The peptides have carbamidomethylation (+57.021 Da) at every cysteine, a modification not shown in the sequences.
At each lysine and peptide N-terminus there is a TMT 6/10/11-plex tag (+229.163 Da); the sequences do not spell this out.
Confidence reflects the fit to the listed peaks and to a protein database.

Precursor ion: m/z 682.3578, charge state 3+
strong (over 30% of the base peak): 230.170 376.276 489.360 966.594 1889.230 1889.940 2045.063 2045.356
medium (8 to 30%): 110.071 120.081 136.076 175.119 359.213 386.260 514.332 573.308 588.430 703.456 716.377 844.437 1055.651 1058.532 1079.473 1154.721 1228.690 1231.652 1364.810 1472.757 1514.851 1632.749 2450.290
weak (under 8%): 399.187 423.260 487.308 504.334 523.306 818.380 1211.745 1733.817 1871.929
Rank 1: EVDEDFDSKLSFR
Confidence: 90%
PTMs: only the fixed ones
Formula: C85[13C]8H143N19[15N]2O30
Monoisotopic mass: 2044.0519 Da
Taxon: Homo sapiens
Neutral mass: 2044.052 Da
Peaks accounted for:
175.119	y1+
966.594	y6+
1228.690	y8+
1472.757	y10+
359.213	b1+
573.308	b3+
1079.473	b7+
2045.063	p+
120.081	imm. F
230.170	tag ion

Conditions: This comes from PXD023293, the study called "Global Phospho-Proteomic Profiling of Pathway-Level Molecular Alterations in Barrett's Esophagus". organism=Homo sapiens. Protease: trypsin. Analysis was carried out on Q Exactive HF-X. The software merged each recognised isotope cluster into one peak at charge 1.